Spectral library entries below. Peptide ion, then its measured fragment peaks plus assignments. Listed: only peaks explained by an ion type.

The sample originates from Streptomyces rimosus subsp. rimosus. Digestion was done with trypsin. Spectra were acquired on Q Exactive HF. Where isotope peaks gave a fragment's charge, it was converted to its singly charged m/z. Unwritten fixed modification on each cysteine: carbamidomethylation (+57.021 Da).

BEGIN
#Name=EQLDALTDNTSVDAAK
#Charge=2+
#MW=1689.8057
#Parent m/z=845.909
mass	INTENSITY %	annotation
129.10	5	y1-H2O
130.09	3	y1-NH3
147.11	8	y1
185.13	3	internal AL
187.07	5	internal DA
218.15	9	y2
229.12	9	internal LD
230.11	4	a2
240.10	69	b2-H2O
241.08	12	b2-NH3
258.11	58	b2
289.19	14	y3
300.16	23	internal LDA
353.18	23	b3-H2O
357.18	3	internal QLD
371.19	7	b3
404.21	29	y4
432.17	3	internal TDNT
468.21	49	b4-H2O
503.28	10	y5
539.25	20	b5-H2O
557.26	8	b5
590.31	18	y6
670.34	3	b6
691.37	13	y7
805.41	25	y8
920.43	36	y9
1003.47	11	y10-H2O
1021.48	100	y10
1116.55	5	y11-H2O
1134.57	48	y11
1187.59	3	y12-H2O
1205.60	31	y12
1320.63	43	y13
1415.70	3	y14-H2O
1433.71	31	y14
1543.76	3	y15-H2O
END
Estimated confidence: firm

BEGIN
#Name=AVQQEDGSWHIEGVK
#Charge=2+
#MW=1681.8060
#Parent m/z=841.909
mass	INTENSITY %	annotation
129.10	56	y1-H2O
130.08	47	y1-NH3
143.12	64	a2
147.11	92	y1
171.11	51	b2
286.14	25	internal EGV
299.17	34	b3
303.20	27	y3
432.25	40	y4
545.33	23	y5
682.39	40	y6
747.85	41	y13-H2O++
748.35	54	y13-NH3++
868.47	16	y7
1012.52	60	y9
1127.55	100	y10
1256.59	59	y11
1384.65	24	y12
1495.67	14	y13-NH3
1496.68	19	y13-NH3 13C
END
Estimated confidence: firm